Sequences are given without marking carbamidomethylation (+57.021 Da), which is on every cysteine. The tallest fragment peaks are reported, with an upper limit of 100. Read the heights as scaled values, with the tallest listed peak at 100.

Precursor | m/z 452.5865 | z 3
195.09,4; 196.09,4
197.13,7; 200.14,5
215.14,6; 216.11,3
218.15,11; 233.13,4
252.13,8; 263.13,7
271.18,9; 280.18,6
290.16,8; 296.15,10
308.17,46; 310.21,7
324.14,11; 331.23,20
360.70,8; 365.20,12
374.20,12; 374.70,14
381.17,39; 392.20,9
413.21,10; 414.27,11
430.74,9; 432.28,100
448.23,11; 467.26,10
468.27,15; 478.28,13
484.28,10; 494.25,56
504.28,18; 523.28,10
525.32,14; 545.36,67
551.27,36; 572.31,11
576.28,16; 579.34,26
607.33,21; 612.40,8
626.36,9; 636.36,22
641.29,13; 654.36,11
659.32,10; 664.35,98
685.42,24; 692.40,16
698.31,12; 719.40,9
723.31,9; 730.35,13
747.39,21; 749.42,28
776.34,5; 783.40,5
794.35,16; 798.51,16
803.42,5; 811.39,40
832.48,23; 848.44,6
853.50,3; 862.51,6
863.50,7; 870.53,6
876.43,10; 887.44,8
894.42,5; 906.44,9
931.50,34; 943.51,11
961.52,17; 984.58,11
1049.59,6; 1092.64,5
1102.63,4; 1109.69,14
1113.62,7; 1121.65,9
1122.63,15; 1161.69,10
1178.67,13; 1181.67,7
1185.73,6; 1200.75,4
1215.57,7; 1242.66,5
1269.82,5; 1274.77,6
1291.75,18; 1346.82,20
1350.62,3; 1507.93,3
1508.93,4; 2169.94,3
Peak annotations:
218.15  y2
331.23  y3
432.28  y4
545.36  y5
692.40  y6
749.42  y7
862.51  y8
1242.66  y11
308.17  b3
494.25  b4
607.33  b5
664.35  b6
811.39  b7
414.27  y4-H2O
685.42  y7-CH4SO
798.51  y8-CH4SO
984.58  y9-CH4SO
1121.65  y10-CH4SO
1178.67  y11-CH4SO
290.16  b3-H2O
747.39  b7-CH4SO
961.52  b9-CH4SO
280.18  a3
579.34  a5
636.36  a6
783.40  a7
381.17  internal GHW
Hits:
  LGHWLGM(ox)ITLAK	99%
Error: -4.0 ppm
Share of listed intensity explained: 51%
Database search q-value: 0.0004
Protein: CCR4-NOT transcription complex subunit 1 (Cnot1, Q6ZQ08)
Species: Mus musculus
Precursor neutral mass: 1354.738 Da
Specificity: one end was not made by the enzyme
Order not shown by the fragments: G2-H3, A11-K12

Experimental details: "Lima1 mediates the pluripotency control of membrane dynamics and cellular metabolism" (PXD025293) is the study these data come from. The material is from Mus musculus. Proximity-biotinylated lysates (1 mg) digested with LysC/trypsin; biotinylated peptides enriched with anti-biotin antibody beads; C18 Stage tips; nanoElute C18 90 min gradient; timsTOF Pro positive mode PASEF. Digestion: trypsin. Acquisition instrument: timsTOF Pro. Fragments with a clear isotope pattern were recalculated as singly charged ions.